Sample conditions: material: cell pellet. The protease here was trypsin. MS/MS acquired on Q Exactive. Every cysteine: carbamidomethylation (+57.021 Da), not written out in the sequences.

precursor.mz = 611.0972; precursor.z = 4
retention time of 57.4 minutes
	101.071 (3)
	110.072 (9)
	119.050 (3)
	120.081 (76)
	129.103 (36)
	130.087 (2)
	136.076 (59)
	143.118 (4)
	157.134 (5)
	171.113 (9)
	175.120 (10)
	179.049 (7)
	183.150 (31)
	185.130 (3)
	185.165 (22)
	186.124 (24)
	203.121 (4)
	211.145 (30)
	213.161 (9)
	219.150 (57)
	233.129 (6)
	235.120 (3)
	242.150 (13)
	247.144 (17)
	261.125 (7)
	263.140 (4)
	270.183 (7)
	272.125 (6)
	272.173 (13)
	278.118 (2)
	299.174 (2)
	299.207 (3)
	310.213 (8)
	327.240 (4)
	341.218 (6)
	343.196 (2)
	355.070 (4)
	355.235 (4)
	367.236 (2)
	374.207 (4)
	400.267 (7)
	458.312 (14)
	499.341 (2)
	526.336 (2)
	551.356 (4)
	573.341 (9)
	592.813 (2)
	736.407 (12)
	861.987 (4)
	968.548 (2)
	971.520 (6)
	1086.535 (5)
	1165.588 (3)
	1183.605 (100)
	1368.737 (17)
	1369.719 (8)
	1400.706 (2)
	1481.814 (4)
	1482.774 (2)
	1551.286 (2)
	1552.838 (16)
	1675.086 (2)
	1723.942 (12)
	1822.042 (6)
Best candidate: FVYPLVGLAIGKPDENTQVKPR
Certainty: confident, 99%
Theoretical neutral mass: 2440.3478 Da | Error: +4.9 ppm | Backbone bonds with an ion: 13 of 21 | Observed mass: 2440.360 Da
Ion assignments:
	101.071 (3) <Imm-Q>
	110.072 (9) <?>
	119.050 (3) <?>
	120.081 (76) <Imm-F>
	129.103 (36) <?>
	130.087 (2) <?>
	136.076 (59) <Imm-Y>
	143.118 (4) <int. GL-CO>
	157.134 (5) <int. LA-CO>
	171.113 (9) <int. GL>
	175.120 (10) <y1>
	179.049 (7) <?>
	183.150 (31) <int. PL-CO>
	185.130 (3) <int. LA>
	185.165 (22) <int. LV-CO>
	186.124 (24) <int. GK>
	203.121 (4) <?>
	211.145 (30) <int. PL>
	213.161 (9) <int. LV>
	219.150 (57) <a2>
	233.129 (6) <int. YP-CO>
	235.120 (3) <?>
	242.150 (13) <int. GLA>
	247.144 (17) <b2>
	261.125 (7) <int. YP>
	263.140 (4) <int. VY>
	270.183 (7) <int. LVG>
	272.125 (6) <?>
	272.173 (13) <y2>
	278.118 (2) <?>
	299.174 (2) <?>
	299.207 (3) <int. IGK>
	310.213 (8) <int. PLV>
	327.240 (4) <?>
	341.218 (6) <int. VGLA>
	343.196 (2) <?>
	355.070 (4) <?>
	355.235 (4) <int. GLAI>
	367.236 (2) <int. PLVG>
	374.207 (4) <int. YPL>
	400.267 (7) <y3>
	458.312 (14) <?>
	499.341 (2) <y4>
	526.336 (2) <?>
	551.356 (4) <int. PLVGLA>
	573.341 (9) <?>
	592.813 (2) <?>
	736.407 (12) <?>
	861.987 (4) <y16++>
	968.548 (2) <?>
	971.520 (6) <y8>
	1086.535 (5) <y9>
	1165.588 (3) <y10-H2O>
	1183.605 (100) <y10>
	1368.737 (17) <y12>
	1369.719 (8) <?>
	1400.706 (2) <?>
	1481.814 (4) <y13>
	1482.774 (2) <?>
	1551.286 (2) <?>
	1552.838 (16) <y14>
	1675.086 (2) <?>
	1723.942 (12) <?>
	1822.042 (6) <y17>